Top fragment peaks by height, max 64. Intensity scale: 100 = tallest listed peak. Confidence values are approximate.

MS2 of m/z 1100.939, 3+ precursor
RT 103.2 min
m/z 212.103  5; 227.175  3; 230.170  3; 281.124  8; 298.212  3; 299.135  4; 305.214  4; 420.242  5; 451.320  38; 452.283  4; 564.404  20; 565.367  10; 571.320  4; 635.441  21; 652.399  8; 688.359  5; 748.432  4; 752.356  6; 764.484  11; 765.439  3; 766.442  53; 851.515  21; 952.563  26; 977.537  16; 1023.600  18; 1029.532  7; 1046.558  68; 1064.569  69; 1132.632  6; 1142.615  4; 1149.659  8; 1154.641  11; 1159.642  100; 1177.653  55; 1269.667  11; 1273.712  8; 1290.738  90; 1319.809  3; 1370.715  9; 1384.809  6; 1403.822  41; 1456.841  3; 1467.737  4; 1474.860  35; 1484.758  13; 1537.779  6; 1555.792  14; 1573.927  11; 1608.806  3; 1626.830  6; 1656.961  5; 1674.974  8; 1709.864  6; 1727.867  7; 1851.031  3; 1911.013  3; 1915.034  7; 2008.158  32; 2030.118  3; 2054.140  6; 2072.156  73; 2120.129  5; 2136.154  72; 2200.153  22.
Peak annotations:
- 212.103: internal NP
- 227.175: internal II
- 281.124: internal SNP-18
- 298.212: internal ILA
- 299.135: internal SNP
- 305.214: tag ion
- 451.320: y1
- 452.283: b1
- 564.404: y2
- 565.367: b2
- 635.441: y3
- 652.399: b3
- 748.432: b4-18
- 764.484: y4
- 766.442: b4
- 851.515: y5
- 952.563: y6
- 977.537: b6
- 1023.600: y7
- 1046.558: b7-18
- 1064.569: b7
- 1149.659: a8
- 1154.641: y8
- 1159.642: b8-18
- 1177.653: b8
- 1269.667: y9
- 1273.712: b9-17
- 1290.738: b9
- 1370.715: y10
- 1403.822: b10
- 1456.841: b11-18
- 1467.737: y11-17
- 1474.860: b11
- 1484.758: y11
- 1537.779: y12-18
- 1555.792: y12
- 1573.927: b12
- 1626.830: y13
- 1656.961: b13-18
- 1674.974: b13
- 1709.864: y14-18
- 1727.867: y14
Sequences that fit:
#1 [+304.2071]-FISNPNSIILAVTAANTDMATSEALK[+304.2071], 99%
Modifications: a TMTpro tag on the N-terminus and a TMTpro tag on K26 | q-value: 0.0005 | Source protein: Dynamin-1-like protein (Dnm1l, O35303) | Species: Rattus norvegicus | Observed mass: 3299.795 Da | Order not fixed by the main ion series: P5-N6

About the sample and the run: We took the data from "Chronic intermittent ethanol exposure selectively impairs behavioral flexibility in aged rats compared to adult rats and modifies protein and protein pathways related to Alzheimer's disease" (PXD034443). The sample comes from Rattus norvegicus. Recorded for this sample: material: hippocampus; time: aged (70 weeks old at start); tmt mix: ethanol gavage and water gavage rats; fraction: 5. For digestion, trypsin was used. The experiment used Q Exactive HF as its mass spectrometer.